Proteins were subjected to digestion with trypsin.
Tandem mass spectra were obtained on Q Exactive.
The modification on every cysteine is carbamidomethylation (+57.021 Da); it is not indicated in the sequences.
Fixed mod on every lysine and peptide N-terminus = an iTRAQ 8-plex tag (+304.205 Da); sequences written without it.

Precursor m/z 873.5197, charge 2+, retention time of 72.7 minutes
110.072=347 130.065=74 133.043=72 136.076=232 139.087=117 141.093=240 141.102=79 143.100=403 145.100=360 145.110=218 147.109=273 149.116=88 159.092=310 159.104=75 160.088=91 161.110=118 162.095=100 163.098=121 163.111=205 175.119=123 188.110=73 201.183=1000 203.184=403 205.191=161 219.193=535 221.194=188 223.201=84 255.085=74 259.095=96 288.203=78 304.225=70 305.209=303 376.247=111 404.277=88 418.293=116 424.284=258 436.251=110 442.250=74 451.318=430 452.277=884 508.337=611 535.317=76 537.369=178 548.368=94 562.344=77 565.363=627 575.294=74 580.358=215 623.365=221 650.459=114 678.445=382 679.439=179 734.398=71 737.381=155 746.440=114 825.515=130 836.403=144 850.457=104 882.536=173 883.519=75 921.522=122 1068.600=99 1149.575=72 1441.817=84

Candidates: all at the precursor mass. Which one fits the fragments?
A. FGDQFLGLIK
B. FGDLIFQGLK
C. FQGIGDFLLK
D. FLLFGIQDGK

D, which is FLLFGIQDGK. Matched b and y ions per candidate: 2 for A, 2 for B, 2 for C and 10 for D.

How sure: 0.99
Fragment annotation:
452.28,b_1
565.36,b_2
508.34,y_2
451.32,y_1
678.45,b_3
305.21,tag ion
424.28,a_1
623.37,y_3
537.37,a_2
882.54,b_5
825.52,b_4
921.52,y_6
650.46,a_3
1068.60,y_7
734.40,y_4-NH3